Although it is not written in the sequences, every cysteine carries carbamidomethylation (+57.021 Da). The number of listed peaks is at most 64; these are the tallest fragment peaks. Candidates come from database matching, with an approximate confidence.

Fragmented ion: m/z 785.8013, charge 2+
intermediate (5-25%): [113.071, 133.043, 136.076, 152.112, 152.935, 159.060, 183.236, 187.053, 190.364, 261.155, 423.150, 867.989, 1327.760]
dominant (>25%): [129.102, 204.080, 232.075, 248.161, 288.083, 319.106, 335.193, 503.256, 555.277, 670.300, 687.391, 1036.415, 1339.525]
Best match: CASSESDSDENQNK 90%
Modifications: only the fixed ones | Elemental formula: C57H91N19O31S | Theoretical neutral mass: 1569.5849 Da | Precursor error: +2.0 ppm | Explained intensity: 40% | Cleavages seen: 5 of 13 | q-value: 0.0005 | Order not fixed by the main ion series: C1-A2, S4-E5, S6-E10, N11-Q12, N13-K14
Peak assignments:
mz,ion
261.155,y2 +NK
503.256,y4 +NQ
1036.415,y9
1339.525,y12 +SSE
232.075,b2 +CA
319.106,b3 +S
129.102,y1-H2O
133.043,a1
204.080,a2

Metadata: Sample origin: Homo sapiens. Sample conditions: strain: HEK293T; material: cells; genotype: overexpression of Flag-tagged Amuc_2172; treatment: bait: Flag-Amuc_2172; extract: anti-Flag immunoprecipitation. Protease for the digest: trypsin. MS instrument: Orbitrap Fusion Lumos | fragmentation: HCD.